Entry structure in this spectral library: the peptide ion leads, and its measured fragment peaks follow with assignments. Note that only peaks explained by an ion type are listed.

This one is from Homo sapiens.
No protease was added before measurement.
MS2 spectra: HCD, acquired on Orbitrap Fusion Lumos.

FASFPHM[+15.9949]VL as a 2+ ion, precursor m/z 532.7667
#1 120.081 / 100 (imm F)
#2 612.317 / 81 (y5)
#3 191.118 / 79 (a2)
#4 219.113 / 50 (b2)
#5 846.417 / 43 (y7)
#6 917.454 / 21 (y8)
#7 548.319 / 19 (y5-CH4SO)
#8 515.264 / 18 (y4)
#9 382.154 / 17 (internal PHM[+15.9949])
#10 481.223 / 16 (internal PHM[+15.9949]V)
#11 782.419 / 15 (y7-CH4SO)
#12 306.144 / 13 (b3)
#13 288.134 / 12 (b3-H2O)
#14 207.113 / 12 (internal SF-CO)
#15 759.385 / 11 (y6)
#16 235.119 / 10 (internal PH)
#17 132.102 / 10 (y1)
#18 378.205 / 9 (y3)
#19 853.456 / 7 (y8-CH4SO)
#20 469.219 / 5 (internal SFPH)
#21 408.677 / 5 (b7-H2O 2+)
#22 231.170 / 4 (y2)
#23 235.107 / 4 (internal SF)
#24 247.110 / 4 (internal M[+15.9949]V)
#25 159.076 / 3 (internal AS)
#26 687.328 / 3 (b6)
#27 285.102 / 3 (internal HM[+15.9949])
#28 695.385 / 3 (y6-CH4SO)
#29 417.683 / 3 (b7 2+)
#30 834.358 / 3 (b7)
ID confidence: 0.99

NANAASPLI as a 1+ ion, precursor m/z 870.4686
#1 342.239 / 100 (y3)
#2 371.167 / 79 (b4)
#3 186.087 / 65 (b2)
#4 211.144 / 64 (internal PL)
#5 429.271 / 59 (y4)
#6 300.130 / 41 (b3)
#7 512.209 / 39 (b6-NH3)
#8 298.176 / 37 (internal SPL)
#9 529.238 / 36 (b6)
#10 442.204 / 36 (b5)
#11 183.149 / 33 (internal PL-CO)
#12 425.177 / 33 (b5-NH3)
#13 257.124 / 27 (internal ANA)
#14 245.186 / 21 (y2)
#15 354.141 / 21 (b4-NH3)
#16 344.157 / 20 (internal NAAS)
#17 185.092 / 14 (internal SP)
#18 511.226 / 14 (b6-H2O)
#19 158.092 / 12 (a2)
#20 482.298 / 10 (y5-H2O)
#21 328.161 / 9 (internal ANAA)
#22 143.081 / 8 (internal AA)
ID confidence: 0.99